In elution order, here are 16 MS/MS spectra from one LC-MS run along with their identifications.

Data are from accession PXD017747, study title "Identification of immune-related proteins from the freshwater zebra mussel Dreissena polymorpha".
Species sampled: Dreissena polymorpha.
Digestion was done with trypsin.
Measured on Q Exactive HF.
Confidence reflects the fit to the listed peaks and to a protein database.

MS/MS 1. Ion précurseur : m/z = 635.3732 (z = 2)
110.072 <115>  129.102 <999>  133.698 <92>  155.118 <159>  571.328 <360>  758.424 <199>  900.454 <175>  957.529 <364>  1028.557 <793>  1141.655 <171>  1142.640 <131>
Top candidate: KLAAQNNGIGRK, probability 90%
Monoisotopic mass: 1268.7313 Da; Matched intensity: 81%; Bonds covered: 4 of 11; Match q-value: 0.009
Explained peaks: 129.102: y1-H2O; 571.328: y11 2+; 758.424: y7; 957.529: y9; 1028.557: y10; 1141.655: y11

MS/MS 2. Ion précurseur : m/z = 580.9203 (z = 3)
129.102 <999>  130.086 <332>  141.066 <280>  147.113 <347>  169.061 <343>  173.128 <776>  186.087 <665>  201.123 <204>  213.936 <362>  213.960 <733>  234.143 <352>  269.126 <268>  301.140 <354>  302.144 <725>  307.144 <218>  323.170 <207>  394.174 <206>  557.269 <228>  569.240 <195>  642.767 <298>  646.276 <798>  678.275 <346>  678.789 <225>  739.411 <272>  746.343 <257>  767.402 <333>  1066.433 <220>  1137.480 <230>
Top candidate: ANTVAM[Oxidation]AC[Carbamidomethyl]ERGEQC[Carbamidomethyl]K, probability 99%
Monoisotopic mass: 1739.7389 Da; Matched intensity: 49%; Bonds covered: 7 of 14; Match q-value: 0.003; Protein match: NTR domain-containing protein (DPMN_172131, A0A9D4E2J1); Protein positions: 1566-1580
Explained peaks: 129.102: y1-H2O; 130.086: y1-NH3; 147.113: y1; 169.061: b2-NH3; 186.087: b2; 269.126: b3-H2O; 307.144: y2; 569.240: y9 2+; 642.767: y10 2+; 646.276: y11-CH4SO 2+; 678.275: y11 2+; 1066.433: y8; 1137.480: y9

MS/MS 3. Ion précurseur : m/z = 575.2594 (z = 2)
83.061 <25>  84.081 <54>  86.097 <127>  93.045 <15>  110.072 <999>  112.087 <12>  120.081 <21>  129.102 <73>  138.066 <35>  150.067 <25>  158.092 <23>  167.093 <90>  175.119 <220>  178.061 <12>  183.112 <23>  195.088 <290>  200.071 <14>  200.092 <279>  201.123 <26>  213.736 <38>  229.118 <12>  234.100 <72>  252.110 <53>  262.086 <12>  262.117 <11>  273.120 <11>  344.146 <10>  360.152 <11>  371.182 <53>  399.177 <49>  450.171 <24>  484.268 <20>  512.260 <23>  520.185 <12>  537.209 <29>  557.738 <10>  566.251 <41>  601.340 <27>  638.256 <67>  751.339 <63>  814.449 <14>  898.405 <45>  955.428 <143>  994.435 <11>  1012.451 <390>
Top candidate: HGGFLTC[Carbamidomethyl]SDR, probability 99%
Monoisotopic mass: 1148.5033 Da; Matched intensity: 80%; Bonds covered: 7 of 9; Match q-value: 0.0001; Protein match: alpha-L-fucosidase (DPMN_005268, A0A9D4MPY1); Protein positions: 246-255
Explained peaks: 86.097: immonium L/I; 110.072: immonium H; 112.087: immonium R-NH3; 120.081: immonium F; 158.092: y1-NH3; 167.093: a2; 175.119: y1; 195.088: b2; 234.100: b3-H2O; 252.110: b3; 262.086: internal TC[Carbamidomethyl]; 262.117: internal GGF; 273.120: y2-NH3; 360.152: y3-NH3; 371.182: a4; 399.177: b4; 484.268: a5; 512.260: b5; 520.185: y4-NH3; 537.209: y4; 566.251: parent-H2O 2+; 638.256: y5; 751.339: y6; 898.405: y7; 955.428: y8; 994.435: y9-H2O; 1012.451: y9

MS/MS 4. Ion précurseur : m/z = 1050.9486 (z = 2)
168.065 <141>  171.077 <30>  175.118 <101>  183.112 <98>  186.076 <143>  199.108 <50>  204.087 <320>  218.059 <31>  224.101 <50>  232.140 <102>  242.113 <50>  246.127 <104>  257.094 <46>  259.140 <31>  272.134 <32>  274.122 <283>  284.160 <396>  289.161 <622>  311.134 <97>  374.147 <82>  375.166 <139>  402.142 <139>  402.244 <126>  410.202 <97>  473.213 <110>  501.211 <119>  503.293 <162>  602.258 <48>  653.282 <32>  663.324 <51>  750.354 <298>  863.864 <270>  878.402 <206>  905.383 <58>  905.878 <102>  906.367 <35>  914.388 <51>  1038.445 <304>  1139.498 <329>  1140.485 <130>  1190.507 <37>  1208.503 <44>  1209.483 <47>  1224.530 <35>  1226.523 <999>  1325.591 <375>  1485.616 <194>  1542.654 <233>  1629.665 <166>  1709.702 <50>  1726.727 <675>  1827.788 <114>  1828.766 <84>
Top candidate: LC[Carbamidomethyl]TPSGC[Carbamidomethyl]VSTC[Carbamidomethyl]QSC[Carbamidomethyl]TIGGR, probability 99%
Monoisotopic mass: 2099.8857 Da; Matched intensity: 75%; Bonds covered: 16 of 18; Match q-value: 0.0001; Protein match: Uncharacterized protein (DPMN_031324, A0A9D4RH80); Protein positions: 1835-1853
Explained peaks: 175.118: y1; 199.108: internal TP; 218.059: internal GC[Carbamidomethyl]; 224.101: internal PSG-H2O; 232.140: y2; 242.113: internal PSG; 246.127: a2; 272.134: y3-NH3; 274.122: b2; 289.161: y3; 375.166: b3; 402.142: internal PSGC[Carbamidomethyl]; 402.244: y4; 501.211: internal PSGC[Carbamidomethyl]V; 503.293: y5; 663.324: y6; 750.354: y7; 863.864: y16 2+; 905.383: y17-H2O 2+; 905.878: y17-NH3 2+; 914.388: y17 2+; 1038.445: y9; 1139.498: y10; 1208.503: y11-H2O; 1209.483: y11-NH3; 1226.523: y11; 1325.591: y12; 1485.616: y13; 1542.654: y14; 1629.665: y15; 1709.702: y16-NH3; 1726.727: y16; 1827.788: y17

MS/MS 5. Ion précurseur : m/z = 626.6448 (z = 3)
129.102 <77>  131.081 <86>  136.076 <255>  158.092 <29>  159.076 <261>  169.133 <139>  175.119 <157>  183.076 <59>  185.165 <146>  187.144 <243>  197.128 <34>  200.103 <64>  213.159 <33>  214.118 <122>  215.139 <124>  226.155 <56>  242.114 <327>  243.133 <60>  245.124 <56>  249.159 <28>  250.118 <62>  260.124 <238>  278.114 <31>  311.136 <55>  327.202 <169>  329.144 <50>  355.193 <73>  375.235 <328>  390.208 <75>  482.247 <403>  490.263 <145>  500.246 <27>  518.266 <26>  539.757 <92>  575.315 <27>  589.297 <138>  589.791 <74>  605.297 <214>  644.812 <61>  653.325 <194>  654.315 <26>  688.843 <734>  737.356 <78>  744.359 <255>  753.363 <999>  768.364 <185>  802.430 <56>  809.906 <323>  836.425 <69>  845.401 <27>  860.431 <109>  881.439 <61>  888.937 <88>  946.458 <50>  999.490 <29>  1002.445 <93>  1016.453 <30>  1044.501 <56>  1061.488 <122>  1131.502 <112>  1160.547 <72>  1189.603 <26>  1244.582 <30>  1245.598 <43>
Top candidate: TGTIEAQVDTTRDDISR, probability 99%
Monoisotopic mass: 1876.9126 Da; Matched intensity: 70%; Bonds covered: 12 of 16; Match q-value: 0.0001
Explained peaks: 131.081: a2; 158.092: y1-NH3; 159.076: b2; 175.119: y1; 187.144: internal TI-CO; 197.128: internal TI-H2O; 200.103: internal AQ; 215.139: internal TI; 242.114: b3-H2O; 243.133: internal IE; 245.124: y2-NH3; 260.124: b3; 311.136: internal EAQ-H2O; 329.144: internal EAQ; 375.235: y3; 482.247: y8 2+; 490.263: y4; 500.246: internal RDDI; 539.757: y9 2+; 589.297: y10 2+; 644.812: y11-NH3 2+; 653.325: y11 2+; 688.843: y12 2+; 744.359: y6-NH3; 753.363: y13 2+; 809.906: y14 2+; 860.431: y15 2+; 888.937: y16 2+; 946.458: y8-NH3; 1061.488: y9-NH3; 1160.547: y10-NH3
Probably mixed in: KNDHELVYLYSQGTGR (3+), giving 390.208: y4; 518.266: y5; 605.297: y6; 737.356: b6; 768.364: y7; 836.425: b7; 999.490: b8

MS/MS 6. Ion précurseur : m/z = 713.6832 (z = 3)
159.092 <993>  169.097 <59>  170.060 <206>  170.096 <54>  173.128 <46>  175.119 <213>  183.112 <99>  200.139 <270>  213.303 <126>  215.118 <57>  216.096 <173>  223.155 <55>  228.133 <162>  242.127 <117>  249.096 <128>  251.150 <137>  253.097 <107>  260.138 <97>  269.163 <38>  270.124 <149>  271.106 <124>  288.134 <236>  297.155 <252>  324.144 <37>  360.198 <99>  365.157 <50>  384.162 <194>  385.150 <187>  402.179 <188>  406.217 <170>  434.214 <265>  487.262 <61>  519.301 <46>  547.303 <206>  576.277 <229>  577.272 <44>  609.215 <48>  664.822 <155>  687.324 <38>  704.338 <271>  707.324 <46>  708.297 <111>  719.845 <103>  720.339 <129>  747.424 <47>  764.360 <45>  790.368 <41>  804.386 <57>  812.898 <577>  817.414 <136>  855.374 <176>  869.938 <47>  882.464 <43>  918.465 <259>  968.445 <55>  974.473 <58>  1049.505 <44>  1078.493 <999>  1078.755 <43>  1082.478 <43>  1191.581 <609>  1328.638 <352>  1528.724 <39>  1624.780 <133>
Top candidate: WTNIPAQHIC[Carbamidomethyl]TIQSENAR, probability 99%
Monoisotopic mass: 2138.0327 Da; Matched intensity: 77%; Bonds covered: 13 of 17; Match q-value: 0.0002; Protein match: P/Homo B domain-containing protein (DPMN_111479, A0A9D4KDZ7); Protein positions: 41-58
Explained peaks: 159.092: immonium W; 169.097: internal PA; 175.119: y1; 200.139: internal NI-CO; 216.096: internal TN; 223.155: internal HI-CO; 228.133: internal NI; 251.150: internal HI; 260.138: a2; 270.124: b2-H2O; 288.134: b2; 297.155: internal PAQ; 360.198: y3; 384.162: b3-H2O; 385.150: b3-NH3; 402.179: b3; 434.214: internal PAQH; 547.303: internal PAQHI; 576.277: y5; 664.822: y11 2+; 704.338: y6; 707.324: internal PAQHIC[Carbamidomethyl]; 719.845: y12-H2O 2+; 720.339: y12-NH3 2+; 764.360: y13 2+; 804.386: y14-NH3 2+; 812.898: y14 2+; 817.414: y7; 918.465: y8; 1078.493: y9; 1191.581: y10; 1328.638: y11; 1624.780: y14

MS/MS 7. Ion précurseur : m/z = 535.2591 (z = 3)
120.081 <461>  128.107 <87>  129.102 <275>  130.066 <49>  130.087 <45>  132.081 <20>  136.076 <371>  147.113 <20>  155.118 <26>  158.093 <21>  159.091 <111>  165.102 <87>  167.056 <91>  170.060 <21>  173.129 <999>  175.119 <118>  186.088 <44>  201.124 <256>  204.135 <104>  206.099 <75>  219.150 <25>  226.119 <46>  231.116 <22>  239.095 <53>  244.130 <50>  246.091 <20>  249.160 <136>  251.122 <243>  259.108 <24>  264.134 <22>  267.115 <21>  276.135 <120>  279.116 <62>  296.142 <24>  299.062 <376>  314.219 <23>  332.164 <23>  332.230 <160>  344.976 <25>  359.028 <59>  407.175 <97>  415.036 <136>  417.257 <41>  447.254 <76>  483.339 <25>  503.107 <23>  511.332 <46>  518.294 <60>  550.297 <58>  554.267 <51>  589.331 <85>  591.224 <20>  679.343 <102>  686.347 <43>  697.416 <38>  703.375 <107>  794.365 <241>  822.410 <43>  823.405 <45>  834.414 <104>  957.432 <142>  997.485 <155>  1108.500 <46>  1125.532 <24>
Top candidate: TVMFQYMNAADKGK, probability 99%
Monoisotopic mass: 1602.7534 Da; Matched intensity: 62%; Bonds covered: 12 of 13; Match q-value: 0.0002; Protein match: Bleomycin hydrolase (DPMN_015176, A0A9D4ND52); Protein positions: 230-243
Explained peaks: 120.081: immonium F; 129.102: y1-H2O; 130.087: y1-NH3; 136.076: immonium Y; 147.113: y1; 158.093: internal NA-CO; 173.129: a2; 186.088: internal NA; 201.124: b2; 204.135: y2; 231.116: internal VM; 244.130: internal DK; 246.091: internal MN; 251.122: internal MF-CO; 276.135: internal FQ; 279.116: internal MF; 314.219: y3-H2O; 332.164: b3; 332.230: y3; 407.175: internal MFQ; 447.254: y4; 518.294: y5; 554.267: y10-H2O 2+; 589.331: y6; 686.347: y7-NH3; 703.375: y7; 834.414: y8; 997.485: y9; 1125.532: y10
Probably mixed in: IYDEFVER (2+), giving 175.119: y1; 550.297: y4; 679.343: y5; 794.365: y6; 957.432: y7

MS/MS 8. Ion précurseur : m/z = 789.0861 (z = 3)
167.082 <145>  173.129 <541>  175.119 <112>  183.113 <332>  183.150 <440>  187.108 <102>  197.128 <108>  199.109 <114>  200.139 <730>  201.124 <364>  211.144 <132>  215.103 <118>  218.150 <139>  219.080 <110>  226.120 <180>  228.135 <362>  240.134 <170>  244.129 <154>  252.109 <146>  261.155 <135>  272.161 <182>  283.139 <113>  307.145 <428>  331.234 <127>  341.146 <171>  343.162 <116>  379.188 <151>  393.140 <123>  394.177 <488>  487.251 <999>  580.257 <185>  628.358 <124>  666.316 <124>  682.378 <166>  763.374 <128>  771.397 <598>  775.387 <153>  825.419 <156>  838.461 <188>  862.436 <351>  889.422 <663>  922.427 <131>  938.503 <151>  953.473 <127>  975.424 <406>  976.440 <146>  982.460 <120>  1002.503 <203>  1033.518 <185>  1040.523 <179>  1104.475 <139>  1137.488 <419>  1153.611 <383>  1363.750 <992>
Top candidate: KQGGLGSM[Oxidation]NIPILSDKTYDIAK, probability 90%
Monoisotopic mass: 2364.2359 Da; Matched intensity: 37%; Bonds covered: 7 of 21; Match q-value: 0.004; Protein match: Thioredoxin peroxidase (DPMN_083120, A0A9D4BHY5); Protein positions: 92-113
Explained peaks: 200.139: y2-H2O; 201.124: y2-NH3; 218.150: y2; 228.135: internal GGL; 240.134: b2-NH3; 331.234: y3; 379.188: b8-H2O 2+; 682.378: y12 2+; 825.419: b9-CH4SO; 838.461: y7; 889.422: b9; 938.503: b10-CH4SO; 1002.503: b10; 1040.523: y9; 1153.611: y10; 1363.750: y12

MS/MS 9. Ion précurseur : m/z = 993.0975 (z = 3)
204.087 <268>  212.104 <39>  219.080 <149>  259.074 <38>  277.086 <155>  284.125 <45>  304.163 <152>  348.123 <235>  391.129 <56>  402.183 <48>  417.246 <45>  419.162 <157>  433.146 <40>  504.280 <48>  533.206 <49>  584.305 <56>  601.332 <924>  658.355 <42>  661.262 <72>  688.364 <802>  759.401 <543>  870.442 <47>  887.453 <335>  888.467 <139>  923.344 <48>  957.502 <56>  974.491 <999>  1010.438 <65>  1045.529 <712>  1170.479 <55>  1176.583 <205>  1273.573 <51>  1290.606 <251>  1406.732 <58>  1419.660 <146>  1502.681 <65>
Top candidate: AM[Oxidation]EAGGQTTFC[Carbamidomethyl]LQM[Oxidation]ENMASQASPSIER, probability 99%
Monoisotopic mass: 2976.2722 Da; Matched intensity: 89%; Bonds covered: 18 of 26; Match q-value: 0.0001; Protein match: Uncharacterized protein (DPMN_108185, A0A9D4K8L4); Protein positions: 4-30
Explained peaks: 219.080: b2; 259.074: internal M[Oxidation]E-H2O; 277.086: internal M[Oxidation]E; 284.125: b3-CH4SO; 304.163: y2; 348.123: b3; 391.129: internal M[Oxidation]EN; 402.183: internal C[Carbamidomethyl]LQ; 417.246: y3; 419.162: b4; 504.280: y4; 533.206: b6; 584.305: y5-NH3; 601.332: y5; 661.262: b7; 688.364: y6; 759.401: y7; 870.442: y8-NH3; 887.453: y8; 974.491: y9; 1010.438: b10; 1045.529: y10; 1176.583: y11; 1273.573: y12-NH3; 1290.606: y12; 1419.660: y13

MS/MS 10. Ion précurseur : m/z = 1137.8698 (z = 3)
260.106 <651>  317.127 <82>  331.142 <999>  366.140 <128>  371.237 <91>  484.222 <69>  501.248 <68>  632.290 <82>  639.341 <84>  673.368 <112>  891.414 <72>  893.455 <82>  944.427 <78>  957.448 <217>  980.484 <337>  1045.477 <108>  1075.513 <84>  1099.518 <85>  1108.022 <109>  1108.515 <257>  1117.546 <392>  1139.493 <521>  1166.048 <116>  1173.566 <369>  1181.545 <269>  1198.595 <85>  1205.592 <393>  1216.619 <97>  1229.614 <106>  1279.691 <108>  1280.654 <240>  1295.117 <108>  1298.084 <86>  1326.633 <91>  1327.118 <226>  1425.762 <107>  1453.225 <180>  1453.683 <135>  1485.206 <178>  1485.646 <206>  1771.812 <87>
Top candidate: MQALGMQGGQPVSQNLMC[Carbamidomethyl]SIVHSHM[Oxidation]SQSPVR, probability 90%
Monoisotopic mass: 3410.5774 Da; Matched intensity: 54%; Bonds covered: 12 of 30; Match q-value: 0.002; Protein match: Reelin (DPMN_004902, A0A9D4RW06); Protein positions: 96-126
Explained peaks: 260.106: b2; 317.127: internal GMQ; 331.142: b3; 371.237: y3; 484.222: b5-NH3; 501.248: b5; 632.290: b6; 639.341: internal PVSQNL; 673.368: y6; 893.455: y8-CH4SO; 957.448: y8; 980.484: y9-CH4SO; 1099.518: b11; 1117.546: y10-CH4SO; 1181.545: y10; 1205.592: y21 2+; 1216.619: y11-CH4SO; 1326.633: y24 2+; 1771.812: b17

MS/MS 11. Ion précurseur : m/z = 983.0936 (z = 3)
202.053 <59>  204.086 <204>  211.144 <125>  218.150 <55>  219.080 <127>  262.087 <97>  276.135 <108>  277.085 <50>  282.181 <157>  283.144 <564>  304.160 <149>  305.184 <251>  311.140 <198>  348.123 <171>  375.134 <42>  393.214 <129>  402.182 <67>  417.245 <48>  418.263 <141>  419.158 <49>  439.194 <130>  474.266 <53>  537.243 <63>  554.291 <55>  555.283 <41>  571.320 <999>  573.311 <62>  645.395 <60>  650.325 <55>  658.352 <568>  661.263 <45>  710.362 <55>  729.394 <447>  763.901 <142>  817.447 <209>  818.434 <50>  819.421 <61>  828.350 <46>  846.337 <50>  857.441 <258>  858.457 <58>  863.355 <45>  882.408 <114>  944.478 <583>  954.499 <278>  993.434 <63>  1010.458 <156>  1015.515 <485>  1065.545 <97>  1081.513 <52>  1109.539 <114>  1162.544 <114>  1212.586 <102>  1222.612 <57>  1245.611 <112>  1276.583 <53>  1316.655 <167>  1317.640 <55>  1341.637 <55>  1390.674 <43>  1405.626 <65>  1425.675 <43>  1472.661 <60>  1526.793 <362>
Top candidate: AM[Oxidation]EAGGQTTFC[Carbamidomethyl]LQMENM[Oxidation]ASQASPGIER, probability 98%
Monoisotopic mass: 2946.2616 Da; Matched intensity: 49%; Bonds covered: 17 of 26; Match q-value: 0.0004; Protein match: Alpha-2-macroglobulin (DPMN_107739, A0A9D4K7I7); Protein positions: 33-59
Explained peaks: 219.080: b2; 262.087: internal NM[Oxidation]; 277.085: internal M[Oxidation]E; 304.160: y2; 348.123: b3; 375.134: internal MEN; 402.182: internal C[Carbamidomethyl]LQ; 417.245: y3; 419.158: b4; 474.266: y4; 554.291: y5-NH3; 571.320: y5; 658.352: y6; 661.263: b7; 729.394: y7; 846.337: b9-NH3; 857.441: y8; 863.355: b9; 944.478: y9; 1015.515: y10; 1162.544: y11; 1276.583: y12; 1341.637: y13-CH4SO; 1405.626: y13

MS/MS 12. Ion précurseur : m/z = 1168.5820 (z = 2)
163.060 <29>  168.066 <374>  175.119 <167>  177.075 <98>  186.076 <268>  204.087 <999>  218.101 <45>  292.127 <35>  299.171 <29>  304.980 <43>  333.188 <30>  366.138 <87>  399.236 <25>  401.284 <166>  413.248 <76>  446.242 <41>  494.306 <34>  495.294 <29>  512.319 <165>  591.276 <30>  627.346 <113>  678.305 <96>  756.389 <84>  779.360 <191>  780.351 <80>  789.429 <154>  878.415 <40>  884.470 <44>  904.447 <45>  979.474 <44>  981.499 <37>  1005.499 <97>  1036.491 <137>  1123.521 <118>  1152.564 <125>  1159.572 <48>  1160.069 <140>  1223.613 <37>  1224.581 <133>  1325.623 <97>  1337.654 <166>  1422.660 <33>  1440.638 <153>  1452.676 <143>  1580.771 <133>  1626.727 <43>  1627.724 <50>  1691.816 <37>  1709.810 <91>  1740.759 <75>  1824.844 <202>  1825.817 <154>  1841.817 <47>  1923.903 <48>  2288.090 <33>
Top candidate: IGNKVDEKDNAFTDC[Carbamidomethyl]LDLLR, probability 99%
Monoisotopic mass: 2335.1478 Da; Matched intensity: 40%; Bonds covered: 13 of 19; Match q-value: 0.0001; Protein match: Fibrinogen C-terminal domain-containing protein (DPMN_084409, A0A9D3YBR1); Protein positions: 135-154
Explained peaks: 175.119: y1; 399.236: internal GNKV; 401.284: y3; 413.248: b4; 494.306: b5-H2O; 495.294: b5-NH3; 512.319: b5; 627.346: b6; 756.389: b7; 789.429: y6; 884.470: b8; 904.447: y7; 981.499: b9-H2O; 1005.499: y8; 1152.564: y9; 1159.572: parent-H2O 2+; 1160.069: parent-NH3 2+; 1223.613: y10; 1337.654: y11; 1452.676: y12; 1580.771: y13; 1691.816: y14-H2O; 1709.810: y14; 1824.844: y15; 1923.903: y16

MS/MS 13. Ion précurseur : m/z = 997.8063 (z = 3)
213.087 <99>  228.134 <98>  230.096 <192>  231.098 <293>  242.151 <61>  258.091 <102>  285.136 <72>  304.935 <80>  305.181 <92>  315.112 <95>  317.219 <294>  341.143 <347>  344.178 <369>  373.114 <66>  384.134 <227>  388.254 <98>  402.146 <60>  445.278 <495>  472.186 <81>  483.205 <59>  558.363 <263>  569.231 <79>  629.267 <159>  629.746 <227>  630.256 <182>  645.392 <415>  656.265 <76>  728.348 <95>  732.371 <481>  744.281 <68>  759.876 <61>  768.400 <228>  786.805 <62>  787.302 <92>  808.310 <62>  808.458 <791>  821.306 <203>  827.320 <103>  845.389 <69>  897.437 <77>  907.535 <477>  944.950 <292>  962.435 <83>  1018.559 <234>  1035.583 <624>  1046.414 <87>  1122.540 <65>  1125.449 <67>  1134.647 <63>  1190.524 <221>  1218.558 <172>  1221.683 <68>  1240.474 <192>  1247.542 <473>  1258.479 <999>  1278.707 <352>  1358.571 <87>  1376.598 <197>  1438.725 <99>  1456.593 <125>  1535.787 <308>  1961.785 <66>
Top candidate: VVPDQMMSHGGTTDPC[Carbamidomethyl]GSVQVYSIGALGK, probability 90%
Monoisotopic mass: 2990.3936 Da; Matched intensity: 52%; Bonds covered: 13 of 28; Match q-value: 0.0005; Protein match: L-dopachrome isomerase (DPMN_014726, A0A9D4S3R0); Protein positions: 42-70
Explained peaks: 213.087: internal PD; 228.134: internal VQ; 230.096: internal PC[Carbamidomethyl]-CO; 242.151: internal IGA; 258.091: internal PC[Carbamidomethyl]; 315.112: internal PC[Carbamidomethyl]G; 317.219: y3; 341.143: internal PDQ; 388.254: y4; 402.146: internal PC[Carbamidomethyl]GS; 445.278: y5; 472.186: internal PDQM; 558.363: y6; 629.267: internal PC[Carbamidomethyl]GSVQ; 645.392: y7; 759.876: y15-NH3 2+; 768.400: y15 2+; 808.458: y8; 907.535: y9; 1018.559: y10-NH3; 1035.583: y10; 1134.647: y11; 1218.558: y24-NH3 2+; 1221.683: y12; 1278.707: y13; 1438.725: y14; 1456.593: b14; 1535.787: y15
Probably mixed in: TELLYEGPMDDPC[Carbamidomethyl]AVGTK (2+), giving 231.098: b2; 305.181: y3; 732.371: y7; 1190.524: y11; 1247.542: y12

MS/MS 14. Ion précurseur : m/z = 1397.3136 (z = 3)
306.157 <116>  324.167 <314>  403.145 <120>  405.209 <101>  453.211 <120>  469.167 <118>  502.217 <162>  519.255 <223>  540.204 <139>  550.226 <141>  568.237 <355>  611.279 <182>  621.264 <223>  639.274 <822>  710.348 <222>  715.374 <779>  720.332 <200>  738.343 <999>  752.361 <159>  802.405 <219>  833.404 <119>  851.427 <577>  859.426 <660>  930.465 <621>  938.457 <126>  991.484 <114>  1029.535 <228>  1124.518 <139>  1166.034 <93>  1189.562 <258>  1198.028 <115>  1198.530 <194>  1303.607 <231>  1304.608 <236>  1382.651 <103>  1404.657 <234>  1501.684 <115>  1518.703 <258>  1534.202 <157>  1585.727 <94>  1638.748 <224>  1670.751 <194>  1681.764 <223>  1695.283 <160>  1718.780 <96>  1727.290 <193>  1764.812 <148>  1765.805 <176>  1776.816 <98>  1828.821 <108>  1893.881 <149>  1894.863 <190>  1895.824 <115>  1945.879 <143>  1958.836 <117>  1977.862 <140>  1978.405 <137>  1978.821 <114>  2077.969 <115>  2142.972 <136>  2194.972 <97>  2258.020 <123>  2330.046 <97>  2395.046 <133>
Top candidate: VHSEDAVISADSSTGQVIHDALEM[Oxidation]YNTNC[Carbamidomethyl]VAGSPVNTER, probability 98%
Monoisotopic mass: 4188.8964 Da; Matched intensity: 69%; Bonds covered: 20 of 38; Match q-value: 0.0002; Protein match: Vitellogenin domain-containing protein (DPMN_192633, A0A9D4BFA6); Protein positions: 471-509
Explained peaks: 306.157: b3-H2O; 324.167: b3; 403.145: internal SEDA; 405.209: y3; 453.211: b4; 469.167: internal HSED; 519.255: y4; 550.226: b5-H2O; 568.237: b5; 611.279: a6; 621.264: b6-H2O; 639.274: b6; 710.348: a7; 715.374: y6; 720.332: b7-H2O; 738.343: b7; 802.405: y7; 851.427: b8; 859.426: y8; 930.465: y9; 938.457: b9; 991.484: b10-H2O; 1029.535: y10; 1124.518: b11; 1189.562: y11; 1303.607: y12; 1304.608: y12 iso1; 1404.657: y13; 1501.684: y14-NH3; 1518.703: y14; 1681.764: y15; 2077.969: y19-CH4SO; 2330.046: y21-CH4SO

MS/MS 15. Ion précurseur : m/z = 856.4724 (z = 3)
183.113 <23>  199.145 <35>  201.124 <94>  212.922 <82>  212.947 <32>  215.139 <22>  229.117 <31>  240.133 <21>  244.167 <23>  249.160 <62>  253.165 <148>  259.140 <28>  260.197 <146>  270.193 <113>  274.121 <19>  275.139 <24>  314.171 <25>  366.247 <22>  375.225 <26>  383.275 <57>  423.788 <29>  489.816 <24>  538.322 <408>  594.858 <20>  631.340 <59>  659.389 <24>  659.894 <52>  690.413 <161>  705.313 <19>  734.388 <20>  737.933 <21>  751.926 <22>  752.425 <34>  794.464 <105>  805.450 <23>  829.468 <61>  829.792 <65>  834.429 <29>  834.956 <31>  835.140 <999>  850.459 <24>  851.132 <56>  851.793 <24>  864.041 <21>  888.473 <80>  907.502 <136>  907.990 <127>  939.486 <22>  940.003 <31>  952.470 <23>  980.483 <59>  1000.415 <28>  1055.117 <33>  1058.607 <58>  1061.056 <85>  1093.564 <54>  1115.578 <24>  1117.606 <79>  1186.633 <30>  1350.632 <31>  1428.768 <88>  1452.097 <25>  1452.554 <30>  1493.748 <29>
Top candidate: LRIPPLRNDIEANIM[Oxidation]DLSTITR, probability 90%
Monoisotopic mass: 2566.3901 Da; Matched intensity: 54%; Bonds covered: 10 of 21; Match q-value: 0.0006; Protein match: Uncharacterized protein (DPMN_117771, A0A9D4JPL9); Protein positions: 183-204
Explained peaks: 253.165: b2-NH3; 259.140: y2-NH3; 270.193: b2; 314.171: internal IEA; 366.247: b3-NH3; 383.275: b3; 423.788: b7 2+; 538.322: b9 2+; 594.858: b10 2+; 659.389: b11 2+; 690.413: y6; 751.926: b13 2+; 752.425: b13 2+ iso1; 805.450: y7; 835.140: parent-CH4SO 3+; 850.459: parent-H2O 3+; 888.473: y8-CH4SO; 939.486: b16 2+; 952.470: y8; 1058.607: b9-NH3; 1428.768: y13-CH4SO

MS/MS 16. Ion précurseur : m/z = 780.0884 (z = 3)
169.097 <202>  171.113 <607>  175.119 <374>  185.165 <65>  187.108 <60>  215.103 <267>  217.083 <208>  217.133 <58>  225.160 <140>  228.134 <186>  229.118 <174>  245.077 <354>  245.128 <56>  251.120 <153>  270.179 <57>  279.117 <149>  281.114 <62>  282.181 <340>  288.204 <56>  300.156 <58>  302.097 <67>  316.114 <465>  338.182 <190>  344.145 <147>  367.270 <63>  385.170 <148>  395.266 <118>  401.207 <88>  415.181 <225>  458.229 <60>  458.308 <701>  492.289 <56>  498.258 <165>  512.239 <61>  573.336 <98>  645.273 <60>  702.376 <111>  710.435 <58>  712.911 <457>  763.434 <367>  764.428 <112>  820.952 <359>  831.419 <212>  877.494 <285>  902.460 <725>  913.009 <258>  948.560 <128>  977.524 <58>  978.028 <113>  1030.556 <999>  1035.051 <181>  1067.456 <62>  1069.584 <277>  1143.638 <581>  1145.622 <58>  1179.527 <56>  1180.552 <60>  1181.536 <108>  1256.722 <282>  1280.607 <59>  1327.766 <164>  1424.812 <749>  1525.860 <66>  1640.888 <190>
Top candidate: GLVDEAIDTPALIKAEEDGILR, probability 99%
Monoisotopic mass: 2337.2428 Da; Matched intensity: 81%; Bonds covered: 19 of 21; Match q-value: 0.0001; Protein match: Vinculin (DPMN_012852, A0A9D4N7T8); Protein positions: 585-606
Explained peaks: 169.097: internal PA; 171.113: b2; 175.119: y1; 187.108: internal VD-CO; 215.103: internal VD; 217.083: internal DT; 229.118: internal ID; 245.077: internal DE; 270.179: b3; 282.181: internal PAL; 288.204: y2; 300.156: internal AID; 302.097: internal EDG; 316.114: internal DEA; 344.145: internal VDE; 385.170: internal DTPA; 395.266: internal PALI; 415.181: internal VDEA; 458.308: y4; 573.336: y5; 702.376: y6; 712.911: y13 2+; 763.434: y14 2+; 820.952: y15 2+; 831.419: y7; 877.494: y16 2+; 902.460: y8; 913.009: y17 2+; 977.524: y18 2+; 978.028: y18 2+ iso1; 1030.556: y9; 1035.051: y19 2+; 1143.638: y10; 1256.722: y11; 1327.766: y12; 1424.812: y13; 1525.860: y14; 1640.888: y15